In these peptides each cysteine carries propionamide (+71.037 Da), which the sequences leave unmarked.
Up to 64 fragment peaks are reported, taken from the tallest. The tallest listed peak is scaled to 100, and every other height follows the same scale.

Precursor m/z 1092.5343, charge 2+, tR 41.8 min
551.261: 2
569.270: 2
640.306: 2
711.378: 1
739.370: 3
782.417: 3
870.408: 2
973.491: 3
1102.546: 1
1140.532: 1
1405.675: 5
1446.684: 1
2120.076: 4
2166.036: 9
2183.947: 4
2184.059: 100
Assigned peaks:
551.26 b6-18
569.27 b6
640.31 b7
711.38 a8
739.37 b8
870.41 b9
973.49 y10
1140.53 b12
2184.06 precursor
Putative peptide: SGSHTVAVMNVGAPAAGM[Oxidation]NAAVR
Probability: 0.90
Elemental formula: C89H150N30O30S2
Intensity explained: 81%
Protein: ATP-dependent 6-phosphofructokinase, muscle type (PFKM, P08237)
Residues: 398-420
Neutral mass: 2183.054 Da

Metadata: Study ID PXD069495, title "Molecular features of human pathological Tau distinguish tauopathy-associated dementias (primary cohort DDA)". The sample material stems from Homo sapiens. The sample: material: cerebral cortex; clinical group: chronic traumatic encephalopathy; extract: sarkosyl-insoluble fraction. Proteins were subjected to digestion with trypsin. The instrument used was timsTOF Pro.